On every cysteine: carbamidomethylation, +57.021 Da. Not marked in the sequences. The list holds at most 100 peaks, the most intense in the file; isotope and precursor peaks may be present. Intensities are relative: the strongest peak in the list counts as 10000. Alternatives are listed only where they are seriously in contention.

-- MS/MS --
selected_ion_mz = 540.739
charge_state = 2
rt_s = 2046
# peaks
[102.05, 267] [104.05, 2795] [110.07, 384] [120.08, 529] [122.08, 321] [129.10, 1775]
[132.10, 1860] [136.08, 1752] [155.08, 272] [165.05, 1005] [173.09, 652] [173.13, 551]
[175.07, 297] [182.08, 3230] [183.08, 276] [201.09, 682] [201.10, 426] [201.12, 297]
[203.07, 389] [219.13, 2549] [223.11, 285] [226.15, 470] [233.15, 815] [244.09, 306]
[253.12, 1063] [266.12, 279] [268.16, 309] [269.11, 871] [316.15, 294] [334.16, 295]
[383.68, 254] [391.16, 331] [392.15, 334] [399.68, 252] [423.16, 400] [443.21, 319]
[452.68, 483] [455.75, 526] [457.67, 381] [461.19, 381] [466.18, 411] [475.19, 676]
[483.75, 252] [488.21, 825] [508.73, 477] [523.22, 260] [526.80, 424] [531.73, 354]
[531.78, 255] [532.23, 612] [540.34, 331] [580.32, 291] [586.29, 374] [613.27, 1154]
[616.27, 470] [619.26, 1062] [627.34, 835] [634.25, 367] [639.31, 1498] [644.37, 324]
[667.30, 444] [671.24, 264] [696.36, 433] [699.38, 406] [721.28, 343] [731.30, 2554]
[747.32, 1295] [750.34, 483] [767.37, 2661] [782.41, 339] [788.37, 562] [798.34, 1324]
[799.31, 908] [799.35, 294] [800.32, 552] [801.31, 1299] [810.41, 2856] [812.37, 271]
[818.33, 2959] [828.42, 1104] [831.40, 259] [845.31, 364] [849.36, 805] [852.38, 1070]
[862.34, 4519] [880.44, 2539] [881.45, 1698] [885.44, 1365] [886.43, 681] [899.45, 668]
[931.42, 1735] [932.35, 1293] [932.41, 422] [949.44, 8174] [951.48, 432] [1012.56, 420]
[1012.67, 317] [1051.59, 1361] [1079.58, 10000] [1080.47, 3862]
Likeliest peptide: MPKM[Oxidation]DQDSL (99%)
Modified residues: oxidation on M4
Chemical formula: C43H73N11O17S2
Calculated monoisotopic mass: 1079.4627 Da
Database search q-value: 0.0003
Assigned peaks: 949.44 = y8 | 862.34 = b7 | 1080.47 = precursor | 104.05 = immonium M | 731.30 = internal PKM[Oxidation]DQD | 219.13 = y2 | 132.10 = y1 | 931.42 = y8-H2O | 798.34 = b7-CH4SO | 747.32 = b6 | 932.35 = b8-NH3 | 852.38 = y7 | 619.26 = b5 | 488.21 = internal PKM[Oxidation]D | 475.19 = b8++ | 532.23 = precursor-NH3++ | 788.37 = y7-CH4SO | 508.73 = precursor-CH4SO++ | 616.27 = internal PKM[Oxidation]DQ | 201.10 = a2 | 932.41 = y8-NH3 | 466.18 = b8-H2O++ | 423.16 = b7-NH3++ | 845.31 = b7-NH3 | 531.73 = precursor-H2O++ | 391.16 = internal KM[Oxidation]D | 201.12 = y2-H2O | 334.16 = y3 | 316.15 = y3-H2O
Another precursor seems to contribute: EAIQRTEAY (2+, m/z 540.77): 182.08 = y1 | 201.09 = b2 | 253.12 = y2 | 639.31 = y5 | 699.38 = b6 | 767.37 = y6 | 828.42 = b7 | 880.44 = y7 | 899.45 = b8 | 951.48 = y8

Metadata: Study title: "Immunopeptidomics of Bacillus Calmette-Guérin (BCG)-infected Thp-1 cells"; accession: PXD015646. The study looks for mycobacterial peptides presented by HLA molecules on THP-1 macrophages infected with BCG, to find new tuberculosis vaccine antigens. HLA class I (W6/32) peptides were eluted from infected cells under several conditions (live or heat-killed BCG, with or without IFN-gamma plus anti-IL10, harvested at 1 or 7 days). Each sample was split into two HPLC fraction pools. Experimental condition: organism: Homo sapiens infected with Mycobacterium bovis BCG; strain: THP-1; material: macrophage-like cells (PMA-differentiated); treatment: infection with BCG-GFP; extract: HLA class I-bound peptides (W6/32 immunoprecipitation); fraction: pooled odd HPLC fractions. A protease was not used on the sample before the peptides were measured. Instrument = Orbitrap Fusion Lumos.